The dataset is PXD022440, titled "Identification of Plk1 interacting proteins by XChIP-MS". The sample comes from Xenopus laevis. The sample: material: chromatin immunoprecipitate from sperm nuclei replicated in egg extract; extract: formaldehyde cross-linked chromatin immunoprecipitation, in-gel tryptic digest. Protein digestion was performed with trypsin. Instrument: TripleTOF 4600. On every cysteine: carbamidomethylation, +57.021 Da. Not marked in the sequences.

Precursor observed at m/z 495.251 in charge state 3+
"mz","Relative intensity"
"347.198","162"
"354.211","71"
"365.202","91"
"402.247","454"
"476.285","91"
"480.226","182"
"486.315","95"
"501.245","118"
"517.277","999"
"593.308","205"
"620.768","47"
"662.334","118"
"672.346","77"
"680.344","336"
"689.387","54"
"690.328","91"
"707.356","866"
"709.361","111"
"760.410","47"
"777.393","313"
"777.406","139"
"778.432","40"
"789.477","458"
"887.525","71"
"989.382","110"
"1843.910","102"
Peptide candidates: {"NIHLDNPYDINR": 0.90}
Mods: none | Formula: C64H98N20O21 | Theoretical neutral mass: 1482.7215 Da | Explained intensity: 67% | Backbone bonds with an ion: 6 of 11 | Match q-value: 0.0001 | Species: Xenopus laevis | Neutral mass: 1482.731 Da
Labelled peaks:
b(3): 365.202
y(3): 402.247
int. HLDN: 480.226
y(4): 517.277
b(5): 593.308
y(5)-H2O: 662.334
y(5): 680.344
b(6)-NH3: 690.328
b(6): 707.356
y(6): 777.393